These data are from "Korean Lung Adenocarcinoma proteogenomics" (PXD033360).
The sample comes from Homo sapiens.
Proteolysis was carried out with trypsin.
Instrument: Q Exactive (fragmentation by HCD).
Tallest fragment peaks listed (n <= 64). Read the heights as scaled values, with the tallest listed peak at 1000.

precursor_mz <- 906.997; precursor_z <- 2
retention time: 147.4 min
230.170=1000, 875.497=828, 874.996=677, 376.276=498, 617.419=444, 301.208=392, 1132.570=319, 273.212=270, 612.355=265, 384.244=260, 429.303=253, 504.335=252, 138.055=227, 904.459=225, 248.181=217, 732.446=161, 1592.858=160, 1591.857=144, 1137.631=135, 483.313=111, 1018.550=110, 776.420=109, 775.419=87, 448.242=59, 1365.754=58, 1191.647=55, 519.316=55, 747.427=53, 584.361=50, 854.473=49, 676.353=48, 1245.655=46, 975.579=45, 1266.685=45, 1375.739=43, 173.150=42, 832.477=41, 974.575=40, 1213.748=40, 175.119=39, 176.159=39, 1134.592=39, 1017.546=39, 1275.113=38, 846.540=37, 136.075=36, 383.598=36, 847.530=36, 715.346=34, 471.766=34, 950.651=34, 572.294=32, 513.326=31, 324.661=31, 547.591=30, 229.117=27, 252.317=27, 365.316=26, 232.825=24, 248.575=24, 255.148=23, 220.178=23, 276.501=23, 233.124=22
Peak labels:
y(1) +K(tmt)	376.276
y(2) +Q	504.335
y(3) +L	617.419
y(4) +D	732.446
y(6) +EI	974.575
y(7) +Y	1137.631
y(8) +E	1266.685
y(9) +V	1365.754
b(1) +(tmt)-A	301.208
b(2) +M(ox)	448.242
b(4) +VE	676.353
b(2)-CH4SO	384.244
b(3)-CH4SO	483.313
b(4)-CH4SO	612.355
b(5)-CH4SO	775.419
b(6)-CH4SO	904.459
b(7)-CH4SO	1017.546
b(8)-CH4SO	1132.570
b(9)-CH4SO	1245.655
a(1)	273.212
a(3)	519.316
parent-CH4SO^2	874.996
Y immonium	136.075
intact tag	230.170
parent-CH4SO^2+i	875.497
y(6)+i	975.579
Match: (tmt)-AM(ox)VEYEIDLQK(tmt) [near certain, 99%]
Formula: C75[13C]8H135N15[15N]2O25S
Calculated monoisotopic mass: 1811.9745 Da
Share of listed intensity explained: 74%
Taxon: Homo sapiens